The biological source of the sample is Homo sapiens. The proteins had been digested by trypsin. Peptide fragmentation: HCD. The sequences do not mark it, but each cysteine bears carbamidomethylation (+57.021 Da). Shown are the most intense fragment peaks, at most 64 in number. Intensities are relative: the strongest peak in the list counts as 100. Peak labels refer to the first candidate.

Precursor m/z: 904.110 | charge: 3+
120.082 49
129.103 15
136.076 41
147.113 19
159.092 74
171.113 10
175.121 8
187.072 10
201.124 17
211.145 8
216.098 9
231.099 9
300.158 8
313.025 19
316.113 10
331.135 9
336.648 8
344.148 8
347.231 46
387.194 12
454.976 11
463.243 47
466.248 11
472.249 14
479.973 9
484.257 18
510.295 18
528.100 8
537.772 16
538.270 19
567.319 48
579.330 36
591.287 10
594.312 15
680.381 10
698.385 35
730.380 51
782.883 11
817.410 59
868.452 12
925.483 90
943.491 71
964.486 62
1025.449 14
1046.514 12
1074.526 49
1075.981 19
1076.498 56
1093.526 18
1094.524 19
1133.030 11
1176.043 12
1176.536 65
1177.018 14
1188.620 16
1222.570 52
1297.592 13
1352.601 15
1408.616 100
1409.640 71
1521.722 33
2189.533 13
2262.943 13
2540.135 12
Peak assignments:
m/z 147.11: y1
m/z 347.23: y3
m/z 510.30: y4
m/z 567.32: y5
m/z 730.38: y6
m/z 817.41: y7
m/z 964.49: y8
m/z 1093.53: y9
m/z 1222.57: y10
m/z 1408.62: y12
m/z 1521.72: y13
m/z 129.10: y1-H2O
m/z 171.11: LG internal
m/z 187.07: GE internal
m/z 201.12: SL internal
m/z 300.16: LGE internal
m/z 316.11: GEE internal
m/z 120.08: immonium F
m/z 136.08: immonium Y
m/z 159.09: immonium W
m/z 1094.52: y9 isotope
Sequences that fit: {"[Acetyl]-IGWSLTTSGMLLGEEEFSYGYSLK": 0.90}
Elemental formula: C124H184N26O40S; Calculated mass: 2709.2884 Da; Explained intensity: 45%; Measured neutral mass: 2709.308 Da